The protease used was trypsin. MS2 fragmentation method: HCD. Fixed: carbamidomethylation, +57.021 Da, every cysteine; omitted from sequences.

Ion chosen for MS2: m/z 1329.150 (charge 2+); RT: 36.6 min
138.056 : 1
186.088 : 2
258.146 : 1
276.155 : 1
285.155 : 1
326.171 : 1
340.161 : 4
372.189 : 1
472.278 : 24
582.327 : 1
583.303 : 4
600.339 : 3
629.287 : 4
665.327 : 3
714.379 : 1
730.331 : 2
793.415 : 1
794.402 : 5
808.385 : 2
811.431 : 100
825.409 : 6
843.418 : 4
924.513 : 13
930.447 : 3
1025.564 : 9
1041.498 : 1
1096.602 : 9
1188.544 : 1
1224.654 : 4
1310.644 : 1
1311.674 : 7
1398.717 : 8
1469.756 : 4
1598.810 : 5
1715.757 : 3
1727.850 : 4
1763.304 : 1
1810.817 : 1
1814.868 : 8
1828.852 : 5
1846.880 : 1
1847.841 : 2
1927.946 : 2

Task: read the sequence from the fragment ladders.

The precursor ion (m/z 1329.150, charge 2+) has a neutral mass of 2656.285 Da.

y-ion ladder, read starting at the C-terminus, from H2O plus a proton (19.018):
y2 276.155: +257.137 = a gap, perhaps E + K, or R + T
y4 472.278: +196.123 = a gap, perhaps P + V
y5 600.339: +128.061 = Q
y6 714.379: +114.040 = N
y7 811.431: +97.052 = P
y8 924.513: +113.082 = L/I
y9 1025.564: +101.051 = T
y10 1096.602: +71.038 = A
y11 1224.654: +128.052 = Q
y12 1311.674: +87.020 = S
y13 1398.717: +87.043 = S
y14 1469.756: +71.039 = A
y15 1598.810: +129.054 = E
y16 1727.850: +129.040 = E
y17 1814.868: +87.018 = S
y18 1927.946: +113.078 = L/I
Last y ion to MH+: 729.35 = an unassigned stretch

b series, read from the N-terminus, beginning at a proton (1.007):
b2 186.088: +185.081 = a gap, perhaps A + N, or G + Q
b3 285.155: +99.067 = V
b4 372.189: +87.034 = S
b6 629.287: +257.098 = a gap, perhaps A + W, or C(+57.02) + P, or E + Q
b7 730.331: +101.044 = T
b8 843.418: +113.087 = L/I
b9 930.447: +87.029 = S
b11 1188.544: +258.097 = tentatively E + E
b ion 1846.880: +658.336 = an unassigned stretch

Partial sequence: [185.081 Da]VS[257.098 Da]TLSEEASSQATLPNQ[196.123 Da][257.137 Da]. L stands for leucine or isoleucine, which have the same mass.

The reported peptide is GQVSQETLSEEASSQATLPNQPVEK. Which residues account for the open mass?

The gap of 185.081 is GQ, calculated 185.080.
The gap of 257.098 is QE, calculated 257.101.
The gap of 196.123 is PV, calculated 196.121.
The gap of 257.137 is EK, calculated 257.138.
Calculated mass 2656.283 Da; observed 2656.285 Da.

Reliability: 99%
Interpreted peaks: 811.431 = y7, 472.278 = y4, 924.513 = y8, 1025.564 = y9, 1096.602 = y10, 1398.717 = y13, 1814.868 = y17, 1311.674 = y12, 825.409 = b8-H2O, 794.402 = y7-NH3, 1598.810 = y15, 1828.852 = b18-H2O, 1469.756 = y14, 843.418 = b8, 583.303 = y5-NH3, 1224.654 = y11, 340.161 = int(PNQ), 629.287 = b6, 1727.850 = y16, 930.447 = b9, 665.327 = int(PNQPVE), 1715.757 = b17-H2O, 600.339 = y5, 730.331 = b7, 186.088 = b2, 1927.946 = y18, 1188.544 = b11, 276.155 = y2, 326.171 = int(PVE), 582.327 = y5-H2O, 714.379 = y6, 1846.880 = b18, 285.155 = b3, 372.189 = b4, 793.415 = y7-H2O, 1041.498 = b10-H2O, 258.146 = y2-H2O